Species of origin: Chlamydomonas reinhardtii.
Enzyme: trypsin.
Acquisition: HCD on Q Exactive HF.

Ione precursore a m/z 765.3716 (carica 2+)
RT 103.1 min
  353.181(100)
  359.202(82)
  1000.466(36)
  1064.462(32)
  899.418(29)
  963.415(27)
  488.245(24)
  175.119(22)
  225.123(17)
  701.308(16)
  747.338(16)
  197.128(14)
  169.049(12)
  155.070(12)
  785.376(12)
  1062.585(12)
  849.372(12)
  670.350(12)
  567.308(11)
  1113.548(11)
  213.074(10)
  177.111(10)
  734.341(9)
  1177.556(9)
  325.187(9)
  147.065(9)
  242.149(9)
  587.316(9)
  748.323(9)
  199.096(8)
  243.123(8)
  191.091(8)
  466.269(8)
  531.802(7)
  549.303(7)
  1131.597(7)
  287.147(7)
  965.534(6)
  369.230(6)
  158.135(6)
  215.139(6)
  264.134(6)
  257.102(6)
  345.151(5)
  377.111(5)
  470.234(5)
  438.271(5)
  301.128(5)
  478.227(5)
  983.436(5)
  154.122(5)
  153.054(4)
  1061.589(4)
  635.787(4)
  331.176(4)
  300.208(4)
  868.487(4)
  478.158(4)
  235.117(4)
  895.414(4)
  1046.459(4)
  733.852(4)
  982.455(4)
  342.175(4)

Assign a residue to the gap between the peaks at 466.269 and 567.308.
The spacing comes out at 101.039. That corresponds to threonine (T), residue mass 101.048.

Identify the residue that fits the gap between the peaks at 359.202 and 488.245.
For a gap of 129.043, the match is glutamate (E), with residue mass 129.043.

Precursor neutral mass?
1528.729 Da, where the mass equals 2 times (m/z − 1.00728).

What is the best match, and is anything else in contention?
(pyro)-QLQLTNDM(ox)VEPSR - 0.99

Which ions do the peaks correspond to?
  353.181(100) b3
  359.202(82) y3
  1000.466(36) y9-CH4SO
  1064.462(32) y9
  899.418(29) y8-CH4SO
  963.415(27) y8
  488.245(24) y4
  175.119(22) y1
  225.123(17) b2
  701.308(16) ?
  747.338(16) ?
  197.128(14) a2
  169.049(12) ?
  155.070(12) ?
  785.376(12) y7-CH4SO
  1062.585(12) ?
  849.372(12) y7
  670.350(12) y6-CH4SO
  567.308(11) b5
  1113.548(11) y10-CH4SO
  213.074(10) ?
  177.111(10) ?
  734.341(9) y6
  1177.556(9) y10
  325.187(9) a3
  147.065(9) ?
  242.149(9) int(LQ)
  587.316(9) y5
  748.323(9) ?
  199.096(8) ?
  243.123(8) ?
  191.091(8) ?
  466.269(8) b4
  531.802(7) ?
  549.303(7) b5-H2O
  1131.597(7) ?
  287.147(7) ?
  965.534(6) ?
  369.230(6) ?
  158.135(6) ?
  215.139(6) int(LT)
  264.134(6) ?
  257.102(6) ?
  345.151(5) ?
  377.111(5) int(NDM(ox))
  470.234(5) y4-H2O
  438.271(5) a4
  301.128(5) ?
  478.227(5) ?
  983.436(5) ?
  154.122(5) ?
  153.054(4) ?
  1061.589(4) ?
  635.787(4) ?
  331.176(4) ?
  300.208(4) ?
  868.487(4) ?
  478.158(4) int(TNDM(ox))
  235.117(4) ?
  895.414(4) ?
  1046.459(4) y9-H2O
  733.852(4) ?
  982.455(4) ?
  342.175(4) y3-NH3

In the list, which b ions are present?
b2, b3, b4 and b5.

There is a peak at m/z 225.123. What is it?
It is b2 at m/z 225.123: the first 2 residues (QL), charge 1+.

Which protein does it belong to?
3-ketoacyl-CoA synthase (CHLRE_17g722150v5, A0A2K3CQF4), residues 434 to 446.

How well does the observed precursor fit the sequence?
The deviation from the calculated m/z of 765.3669 is +6.2 ppm.